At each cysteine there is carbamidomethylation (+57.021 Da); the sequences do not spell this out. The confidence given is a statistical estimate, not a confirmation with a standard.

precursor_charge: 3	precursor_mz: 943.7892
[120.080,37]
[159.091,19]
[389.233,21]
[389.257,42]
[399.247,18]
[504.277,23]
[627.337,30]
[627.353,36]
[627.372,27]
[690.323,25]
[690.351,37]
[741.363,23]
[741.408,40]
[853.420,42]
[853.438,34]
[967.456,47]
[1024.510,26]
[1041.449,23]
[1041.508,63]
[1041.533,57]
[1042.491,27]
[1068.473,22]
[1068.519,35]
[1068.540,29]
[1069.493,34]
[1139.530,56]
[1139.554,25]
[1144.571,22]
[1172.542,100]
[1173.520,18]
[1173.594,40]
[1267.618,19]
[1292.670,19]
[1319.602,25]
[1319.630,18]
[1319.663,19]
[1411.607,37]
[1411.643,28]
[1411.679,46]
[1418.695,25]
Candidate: REILDNWNMFVGSQATNYGEDLTR [99%]
Mods: none; Molecular formula: C122H185N35O41S; Precursor mass error: +9.5 ppm; Intensity explained: 57%; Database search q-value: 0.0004; Protein's organism: Xenopus laevis; Order not fixed by the main ion series: R1-I3, L4-D5, W7-N8, G12-S13, G19-E20, L22-R24
Assigned peaks: {"120.080": "imm(F)", "159.091": "imm(W)", "389.257": "y3", "399.247": "b3", "504.277": "y4", "627.353": "b5", "690.351": "y6", "741.408": "b6", "853.420": "y7", "967.456": "y8", "1024.510": "b8-NH3", "1041.508": "b8", "1068.473": "y9", "1139.530": "y10", "1144.571": "a9", "1172.542": "b9", "1267.618": "y11", "1319.602": "b23-NH3++", "1319.630": "b10", "1411.643": "y13", "1418.695": "b11"}

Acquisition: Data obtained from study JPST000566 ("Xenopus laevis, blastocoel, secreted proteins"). Sampled organism(s): Xenopus laevis. Proteome analysis of blastocoel fluid from Xenopus laevis embryos to identify secreted proteins, using sensitive nanoLC-MS/MS with miniaturized spray columns. The protease used was trypsin.